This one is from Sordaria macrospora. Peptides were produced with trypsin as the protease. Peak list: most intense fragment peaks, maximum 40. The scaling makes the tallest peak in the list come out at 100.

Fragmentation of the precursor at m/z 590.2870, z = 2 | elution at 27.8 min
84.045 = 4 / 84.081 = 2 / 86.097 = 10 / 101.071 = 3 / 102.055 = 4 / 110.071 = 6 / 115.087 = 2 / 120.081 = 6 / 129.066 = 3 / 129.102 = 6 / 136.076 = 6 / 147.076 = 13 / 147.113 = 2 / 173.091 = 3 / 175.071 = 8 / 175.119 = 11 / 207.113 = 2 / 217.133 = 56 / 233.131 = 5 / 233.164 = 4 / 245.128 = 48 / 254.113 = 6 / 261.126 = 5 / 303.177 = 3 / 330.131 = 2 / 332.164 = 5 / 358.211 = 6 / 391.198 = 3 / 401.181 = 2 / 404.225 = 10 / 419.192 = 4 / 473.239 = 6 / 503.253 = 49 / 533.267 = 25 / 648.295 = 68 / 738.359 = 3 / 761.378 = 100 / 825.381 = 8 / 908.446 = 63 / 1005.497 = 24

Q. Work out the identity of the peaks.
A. 175.119 [y1 +R]; 303.177 [y2 +Q]; 404.225 [y3 +T]; 533.267 [y4 +E]; 648.295 [y5 +D]; 761.378 [y6 +I]; 908.446 [y7 +F]; 1005.497 [y8 +P]; 503.253 [y8^2]; 175.071 [b2 +SS]; 419.192 [b4 +PF]; 254.113 [b3-H2O]; 401.181 [b4-H2O]; 147.076 [a2]; 391.198 [a4]; 217.133 [internal PF-CO]; 245.128 [internal PF]; 358.211 [internal PFI]; 473.239 [internal PFID]; 84.045 [E-H2O immonium]; 86.097 [L/I immonium]; 101.071 [Q immonium]; 102.055 [E immonium]; 120.081 [F immonium]

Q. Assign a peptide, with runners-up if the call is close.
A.
1. SSPFIDETQR - 99%

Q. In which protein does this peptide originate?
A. Ubiquitin carboxyl-terminal hydrolase (SMACR_02561, A0A8S8ZF61), residues 163 to 172.

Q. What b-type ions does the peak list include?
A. b2 and b4.